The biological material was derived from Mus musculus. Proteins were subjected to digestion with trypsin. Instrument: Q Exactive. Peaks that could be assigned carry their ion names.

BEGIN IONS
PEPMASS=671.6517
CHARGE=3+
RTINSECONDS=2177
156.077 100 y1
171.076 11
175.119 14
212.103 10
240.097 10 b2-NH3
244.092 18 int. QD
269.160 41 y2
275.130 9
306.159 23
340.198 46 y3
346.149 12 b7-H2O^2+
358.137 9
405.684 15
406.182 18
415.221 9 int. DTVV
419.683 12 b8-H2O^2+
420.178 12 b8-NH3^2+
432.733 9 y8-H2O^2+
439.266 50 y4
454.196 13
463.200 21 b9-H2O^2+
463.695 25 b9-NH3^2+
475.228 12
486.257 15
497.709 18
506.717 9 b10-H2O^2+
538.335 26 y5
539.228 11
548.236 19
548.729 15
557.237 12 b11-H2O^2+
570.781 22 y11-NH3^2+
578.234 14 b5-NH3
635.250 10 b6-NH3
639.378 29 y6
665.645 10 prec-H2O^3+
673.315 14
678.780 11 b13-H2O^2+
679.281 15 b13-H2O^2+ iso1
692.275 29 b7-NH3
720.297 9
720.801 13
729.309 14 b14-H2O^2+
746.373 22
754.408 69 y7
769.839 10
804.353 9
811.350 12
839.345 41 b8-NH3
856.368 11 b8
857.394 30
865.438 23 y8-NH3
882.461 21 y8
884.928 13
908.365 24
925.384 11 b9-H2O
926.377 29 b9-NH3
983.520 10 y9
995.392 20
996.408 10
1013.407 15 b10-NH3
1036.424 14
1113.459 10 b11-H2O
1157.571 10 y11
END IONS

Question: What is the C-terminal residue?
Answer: Histidine [H].

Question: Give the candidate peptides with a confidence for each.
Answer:
  QQNSHGGFSSTQDTVVALH - almost certain

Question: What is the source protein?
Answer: Alpha-2-macroglobulin-P (A2m, Q6GQT1), residues 1241 to 1259.